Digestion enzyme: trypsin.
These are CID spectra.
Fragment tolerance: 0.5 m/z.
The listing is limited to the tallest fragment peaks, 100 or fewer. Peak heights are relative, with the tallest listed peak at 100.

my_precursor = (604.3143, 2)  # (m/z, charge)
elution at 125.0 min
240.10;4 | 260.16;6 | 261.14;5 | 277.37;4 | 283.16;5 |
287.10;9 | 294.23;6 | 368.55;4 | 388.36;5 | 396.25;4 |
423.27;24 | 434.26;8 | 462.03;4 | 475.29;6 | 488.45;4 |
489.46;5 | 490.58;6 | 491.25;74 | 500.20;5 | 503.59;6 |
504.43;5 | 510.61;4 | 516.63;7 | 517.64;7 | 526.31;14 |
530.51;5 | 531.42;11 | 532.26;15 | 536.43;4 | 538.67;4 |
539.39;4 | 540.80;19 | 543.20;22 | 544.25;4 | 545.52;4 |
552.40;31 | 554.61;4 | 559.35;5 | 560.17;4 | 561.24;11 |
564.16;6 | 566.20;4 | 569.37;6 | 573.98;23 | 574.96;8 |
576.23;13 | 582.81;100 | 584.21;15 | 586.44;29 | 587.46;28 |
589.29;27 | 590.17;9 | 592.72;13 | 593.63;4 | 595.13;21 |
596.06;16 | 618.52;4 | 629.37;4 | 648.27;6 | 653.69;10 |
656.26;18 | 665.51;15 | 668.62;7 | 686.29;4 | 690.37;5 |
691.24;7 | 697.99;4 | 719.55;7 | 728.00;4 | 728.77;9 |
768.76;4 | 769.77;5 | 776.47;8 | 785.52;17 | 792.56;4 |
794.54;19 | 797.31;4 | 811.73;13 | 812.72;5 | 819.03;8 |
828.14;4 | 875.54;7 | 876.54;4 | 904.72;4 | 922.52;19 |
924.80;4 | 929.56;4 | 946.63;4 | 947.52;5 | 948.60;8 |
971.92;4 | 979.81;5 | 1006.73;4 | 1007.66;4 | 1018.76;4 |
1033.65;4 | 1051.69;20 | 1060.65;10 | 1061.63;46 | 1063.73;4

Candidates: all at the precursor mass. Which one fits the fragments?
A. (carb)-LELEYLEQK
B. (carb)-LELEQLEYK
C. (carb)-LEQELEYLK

Option C: (carb)-LEQELEYLK.

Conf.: strong
Fragment ions: [(260.16, "y2 +LK"), (423.27, "y3 +Y"), (552.40, "y4 +E"), (665.51, "y5 +L"), (794.54, "y6 +E"), (922.52, "y7 +Q"), (1051.69, "y8 +E"), (543.20, "b4"), (656.26, "b5 +L"), (785.52, "b6 +E"), (948.60, "b7 +Y"), (1061.63, "b8 +L"), (776.47, "y6-H2O"), (396.25, "b3-H2O"), (526.31, "b4-NH3 or y8 2+"), (544.25, "b4 M+1")]